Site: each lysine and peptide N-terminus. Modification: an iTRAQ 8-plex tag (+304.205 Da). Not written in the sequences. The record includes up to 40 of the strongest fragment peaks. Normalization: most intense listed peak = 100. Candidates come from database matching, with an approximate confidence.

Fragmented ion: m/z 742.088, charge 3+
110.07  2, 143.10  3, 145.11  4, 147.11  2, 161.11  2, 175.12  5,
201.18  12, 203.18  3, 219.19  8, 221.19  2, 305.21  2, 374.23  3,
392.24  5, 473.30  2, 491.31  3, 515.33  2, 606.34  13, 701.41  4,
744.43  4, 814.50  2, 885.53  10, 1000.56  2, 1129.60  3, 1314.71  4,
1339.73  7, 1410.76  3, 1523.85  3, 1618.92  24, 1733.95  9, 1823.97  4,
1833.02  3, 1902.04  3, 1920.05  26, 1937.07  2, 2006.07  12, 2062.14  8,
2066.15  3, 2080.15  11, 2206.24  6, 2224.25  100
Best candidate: SVN[Deamidated]GKEDAIWNLLR
P(correct): 99%
Elemental formula: C85[13C]14H162N26[15N]2O29
Monoisotopic mass: 2223.2473 Da
Intensity explained: 72%
Backbone bonds with an ion: 12 of 13
Organism: Homo sapiens
Neutral mass: 2223.242 Da
Peaks accounted for: p (2224.25), b12-NH3 (1920.05), y11 (1618.92), b3 (606.34), y7 (885.53), y12 (1733.95), b7 (1339.73), y1 (175.12), b1 (392.24), y5 (701.41), b11 (1823.97), b2 (491.31), y13 (1833.02), b9 (1523.85), b8 (1410.76), y9 (1129.60), y8 (1000.56), cleaved tag (305.21), b12 (1937.07), y4 (515.33), b2-H2O (473.30), y6 (814.50)

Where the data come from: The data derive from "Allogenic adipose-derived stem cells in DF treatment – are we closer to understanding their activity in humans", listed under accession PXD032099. This sample is of Homo sapiens origin. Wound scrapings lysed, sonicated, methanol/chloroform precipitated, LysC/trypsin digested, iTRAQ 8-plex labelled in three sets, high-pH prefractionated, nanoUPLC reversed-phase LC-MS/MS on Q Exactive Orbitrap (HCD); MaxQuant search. The sample: material: wound scraping; clinical group: neuropathic diabetic foot ulcer. Protease: trypsin. Which instrument? Q Exactive. Charge deconvolution was applied to those fragments whose charge was readable.